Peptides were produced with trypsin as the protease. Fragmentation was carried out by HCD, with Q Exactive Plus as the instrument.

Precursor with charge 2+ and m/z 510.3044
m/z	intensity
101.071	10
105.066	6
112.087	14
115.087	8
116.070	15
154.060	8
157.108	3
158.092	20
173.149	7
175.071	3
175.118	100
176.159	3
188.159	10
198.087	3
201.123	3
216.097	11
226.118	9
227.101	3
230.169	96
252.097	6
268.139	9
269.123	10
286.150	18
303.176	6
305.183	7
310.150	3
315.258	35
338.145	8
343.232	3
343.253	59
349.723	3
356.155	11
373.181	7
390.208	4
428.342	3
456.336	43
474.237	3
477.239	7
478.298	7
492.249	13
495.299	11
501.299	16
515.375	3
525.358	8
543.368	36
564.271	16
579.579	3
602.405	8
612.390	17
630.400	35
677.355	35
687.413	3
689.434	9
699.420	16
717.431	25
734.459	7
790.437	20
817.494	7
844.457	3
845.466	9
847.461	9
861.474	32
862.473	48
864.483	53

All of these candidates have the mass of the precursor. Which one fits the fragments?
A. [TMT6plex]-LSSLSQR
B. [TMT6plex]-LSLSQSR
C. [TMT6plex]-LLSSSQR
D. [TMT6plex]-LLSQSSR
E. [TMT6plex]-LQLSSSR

C, peptide [TMT6plex]-LLSSSQR.

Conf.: 99%
Explained peaks: 175.12 -> y1, 230.17 -> intact tag, 343.25 -> b1, 456.34 -> b2, 543.37 -> b3, 630.40 -> b4, 315.26 -> a1, 677.36 -> y6, 717.43 -> b5, 158.09 -> y1-NH3, 286.15 -> y2-NH3, 612.39 -> b4-H2O, 699.42 -> b5-H2O, 564.27 -> y5, 501.30 -> p-H2O 2+, 112.09 -> immonium R-NH3, 216.10 -> internal SQ, 101.07 -> immonium Q, 689.43 -> a5, 525.36 -> b3-H2O, 602.41 -> a4, 373.18 -> y3-NH3, 477.24 -> y4, 303.18 -> y2, 390.21 -> y3, 201.12 -> internal LS, 157.11 -> y1-H2O, 428.34 -> a2, 198.09 -> internal SQ-H2O, 515.38 -> a3, 175.07 -> internal SS